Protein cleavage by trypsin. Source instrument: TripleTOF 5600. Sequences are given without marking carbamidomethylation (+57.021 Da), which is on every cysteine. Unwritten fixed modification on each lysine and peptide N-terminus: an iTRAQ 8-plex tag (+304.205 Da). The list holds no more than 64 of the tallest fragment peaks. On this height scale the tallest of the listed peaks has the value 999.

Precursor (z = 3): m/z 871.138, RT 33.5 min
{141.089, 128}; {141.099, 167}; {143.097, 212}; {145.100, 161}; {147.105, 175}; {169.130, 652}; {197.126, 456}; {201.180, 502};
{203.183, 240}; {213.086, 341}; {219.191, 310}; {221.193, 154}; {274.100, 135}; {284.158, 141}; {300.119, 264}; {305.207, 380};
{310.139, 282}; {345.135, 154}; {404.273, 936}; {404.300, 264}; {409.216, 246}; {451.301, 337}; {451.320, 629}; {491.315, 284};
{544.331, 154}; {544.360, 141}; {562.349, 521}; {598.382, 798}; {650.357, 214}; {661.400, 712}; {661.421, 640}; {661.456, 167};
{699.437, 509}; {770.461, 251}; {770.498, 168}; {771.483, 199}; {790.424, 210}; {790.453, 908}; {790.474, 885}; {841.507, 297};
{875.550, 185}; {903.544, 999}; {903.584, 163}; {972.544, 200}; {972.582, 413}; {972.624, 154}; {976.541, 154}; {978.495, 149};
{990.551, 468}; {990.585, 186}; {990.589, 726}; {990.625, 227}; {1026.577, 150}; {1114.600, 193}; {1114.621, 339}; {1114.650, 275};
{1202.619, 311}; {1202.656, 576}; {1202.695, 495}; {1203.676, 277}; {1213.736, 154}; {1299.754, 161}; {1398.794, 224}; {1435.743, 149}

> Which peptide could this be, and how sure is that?
VSAVEISPDPVVSGEAATFK (99%)

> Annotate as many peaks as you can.
  300.12 internal SPD
  310.14 internal PDP
  404.27 b1
  451.32 y1
  491.32 b2
  544.33 b3-H2O
  562.35 b3
  598.38 y2
  661.42 b4
  699.44 y3
  770.46 y4
  790.45 b5
  841.51 y5
  875.55 a6
  903.54 b6
  972.58 b7-H2O
  990.59 b7
  1114.60 y8
  1202.66 b9
  1398.79 b11

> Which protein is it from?
MD-2-related lipid-recognition domain-containing protein (Ahy_A03g015757, A0A445E1E3), residues 41 to 60.